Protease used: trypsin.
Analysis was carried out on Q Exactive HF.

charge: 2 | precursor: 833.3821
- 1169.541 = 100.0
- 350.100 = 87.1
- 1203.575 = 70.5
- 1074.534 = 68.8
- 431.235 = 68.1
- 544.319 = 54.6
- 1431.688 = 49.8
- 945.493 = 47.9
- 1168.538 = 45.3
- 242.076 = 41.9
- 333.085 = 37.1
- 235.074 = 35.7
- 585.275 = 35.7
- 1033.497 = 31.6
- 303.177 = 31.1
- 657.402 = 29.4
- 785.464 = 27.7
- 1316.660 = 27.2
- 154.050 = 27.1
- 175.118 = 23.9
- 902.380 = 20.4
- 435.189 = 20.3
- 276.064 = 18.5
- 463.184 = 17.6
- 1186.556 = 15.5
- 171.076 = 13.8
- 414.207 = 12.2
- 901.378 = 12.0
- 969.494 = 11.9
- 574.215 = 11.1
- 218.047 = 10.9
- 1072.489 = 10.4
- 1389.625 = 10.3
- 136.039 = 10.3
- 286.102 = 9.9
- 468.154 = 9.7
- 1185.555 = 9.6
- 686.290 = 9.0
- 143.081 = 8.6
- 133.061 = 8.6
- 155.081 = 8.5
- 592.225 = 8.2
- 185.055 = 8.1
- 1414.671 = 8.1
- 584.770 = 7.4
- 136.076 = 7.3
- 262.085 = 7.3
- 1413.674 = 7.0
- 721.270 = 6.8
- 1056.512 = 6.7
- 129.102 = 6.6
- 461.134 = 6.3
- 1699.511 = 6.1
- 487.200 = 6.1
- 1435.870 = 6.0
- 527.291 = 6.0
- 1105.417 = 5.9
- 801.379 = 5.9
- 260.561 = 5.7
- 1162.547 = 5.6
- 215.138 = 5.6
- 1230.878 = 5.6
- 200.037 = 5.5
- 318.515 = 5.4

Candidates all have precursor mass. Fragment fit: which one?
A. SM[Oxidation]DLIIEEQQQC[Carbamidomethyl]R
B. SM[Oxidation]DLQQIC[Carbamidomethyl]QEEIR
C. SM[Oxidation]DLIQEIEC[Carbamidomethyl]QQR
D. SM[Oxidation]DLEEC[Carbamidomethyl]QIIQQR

D fits best.

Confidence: almost certain
Explained peaks: b2-CH4SO = 171.076; y1 = 175.118; b2 = 235.074; b3-CH4SO = 286.102; y2 = 303.177; b3 = 350.100; y3-NH3 = 414.207; y3 = 431.235; a4 = 435.189; b4 = 463.184; internal DLEE = 487.200; y4-NH3 = 527.291; y4 = 544.319; b5-H2O = 574.215; b5 = 592.225; y5 = 657.402; b6 = 721.270; y6 = 785.464; prec-CH4SO²⁺ = 801.379; y7 = 945.493; y8 = 1074.534; b9-NH3 = 1105.417; y9-H2O = 1185.555; y9-NH3 = 1186.556; y9 = 1203.575; y10 = 1316.660; y11-H2O = 1413.674; y11-NH3 = 1414.671; y11 = 1431.688
Likely co-fragmented peptide: DC[Carbamidomethyl]GYPGISQSTC[Carbamidomethyl]YR [z=2] - b2 = 276.064; b3 = 333.085; y5 = 686.290; y7 = 901.378; y10 = 1168.538